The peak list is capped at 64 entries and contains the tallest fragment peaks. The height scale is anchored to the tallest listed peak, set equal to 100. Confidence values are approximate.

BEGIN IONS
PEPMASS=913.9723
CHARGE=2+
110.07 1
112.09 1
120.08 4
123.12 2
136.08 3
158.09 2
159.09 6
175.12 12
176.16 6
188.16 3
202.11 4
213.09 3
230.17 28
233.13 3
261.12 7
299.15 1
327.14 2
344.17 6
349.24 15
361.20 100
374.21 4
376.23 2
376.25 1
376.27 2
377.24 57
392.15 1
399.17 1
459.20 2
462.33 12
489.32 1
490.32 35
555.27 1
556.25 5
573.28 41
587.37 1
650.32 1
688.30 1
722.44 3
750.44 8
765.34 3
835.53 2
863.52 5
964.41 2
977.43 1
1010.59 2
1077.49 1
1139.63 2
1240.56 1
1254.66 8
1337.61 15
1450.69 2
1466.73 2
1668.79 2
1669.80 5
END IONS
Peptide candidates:
1. [+229.1629]-FIPYIFEDPDWR, 99%
PTMs: a TMT 6/10/11-plex tag on the N-terminus
Monoisotopic mass: 1825.9242 Da
Mass error: +3.2 ppm
Cleavages seen: 10 of 11
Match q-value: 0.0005
Observed mass: 1825.930 Da
Interpreted peaks: 175.12: y1 | 361.20: y2 | 573.28: y4 | 688.30: y5 | 964.41: y7 | 1077.49: y8 | 1240.56: y9 | 1337.61: y10 | 1450.69: y11 | 377.24: b1 | 490.32: b2 | 587.37: b3 | 750.44: b4 | 863.52: b5 | 1010.59: b6 | 1139.63: b7 | 1254.66: b8 | 1466.73: b10 | 158.09: y1-NH3 | 344.17: y2-NH3 | 459.20: y3-NH3 | 555.27: y4-H2O | 556.25: y4-NH3 | 349.24: a1 | 462.33: a2 | 722.44: a4 | 835.53: a5 | 213.09: int. DP | 233.13: int. PY-CO | 261.12: int. PY | 374.21: int. IPY | 392.15: int. FED | 399.17: int. PDW | 650.32: int. PYIFE | 765.34: int. PYIFED | 112.09: Imm-R-NH3 | 120.08: Imm-F | 136.08: Imm-Y | 159.09: Imm-W | 230.17: whole tag

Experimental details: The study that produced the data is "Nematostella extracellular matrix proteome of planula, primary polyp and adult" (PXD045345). Sample source (organism): Nematostella vectensis. Sample details: material: decellularized mesoglea (extracellular matrix). The proteins had been digested by trypsin. The spectra were recorded on Q Exactive.